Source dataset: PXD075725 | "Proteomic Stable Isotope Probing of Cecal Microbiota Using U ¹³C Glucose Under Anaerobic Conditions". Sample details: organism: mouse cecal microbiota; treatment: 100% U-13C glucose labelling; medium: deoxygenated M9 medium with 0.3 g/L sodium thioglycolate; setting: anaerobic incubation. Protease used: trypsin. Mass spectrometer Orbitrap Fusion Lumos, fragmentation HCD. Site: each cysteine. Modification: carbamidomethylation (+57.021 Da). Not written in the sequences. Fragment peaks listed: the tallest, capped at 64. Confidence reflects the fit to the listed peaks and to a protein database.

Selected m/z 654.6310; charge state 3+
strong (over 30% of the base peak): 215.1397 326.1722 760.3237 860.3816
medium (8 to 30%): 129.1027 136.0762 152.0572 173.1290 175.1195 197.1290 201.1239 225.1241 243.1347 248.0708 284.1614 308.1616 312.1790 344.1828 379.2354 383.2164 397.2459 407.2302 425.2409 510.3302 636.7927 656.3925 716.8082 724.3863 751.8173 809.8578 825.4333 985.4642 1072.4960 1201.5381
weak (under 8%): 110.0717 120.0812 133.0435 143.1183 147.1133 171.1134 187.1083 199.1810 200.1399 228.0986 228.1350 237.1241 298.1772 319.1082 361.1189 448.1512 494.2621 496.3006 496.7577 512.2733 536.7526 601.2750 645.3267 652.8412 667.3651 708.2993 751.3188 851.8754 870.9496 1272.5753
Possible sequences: {"ELTVSCAESCTGGNLAHR": "99%"}
Chemical formula: C77H128N26O30S2
Calculated monoisotopic mass: 1960.8731 Da
Cleavages seen: 15 of 17
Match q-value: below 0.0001
Residues the ladder does not order: E1-L2, G13-N14
Peak labels: imm H at 110.07; imm C(cam) at 133.04; TV-CO internal at 173.13; y1 at 175.12; VS internal at 187.11; NL-CO internal at 200.14; TV internal at 201.12; a2 at 215.14; b2-H2O at 225.12; NL internal at 228.14; b2 at 243.13; SC internal at 248.07; y2 at 312.18; SCA internal at 319.11; b3-H2O at 326.17; b3 at 344.18; CAE internal at 361.12; y3 at 383.22; b4-H2O at 425.24; SCAE internal at 448.15; y4 at 496.30; b5-H2O at 512.27; y10^2 at 536.75; y11^2 at 601.28; y12^2 at 636.79; y6 at 667.37; y13-NH3^2 at 708.30; y13^2 at 716.81; y7 at 724.39; y14-H2O^2 at 751.32; y14-NH3^2 at 751.82; y14^2 at 760.32; y15^2 at 809.86; y8 at 825.43; y16-NH3^2 at 851.88; y16^2 at 860.38; y9 at 985.46; y10 at 1072.50; y11 at 1201.54; y12 at 1272.58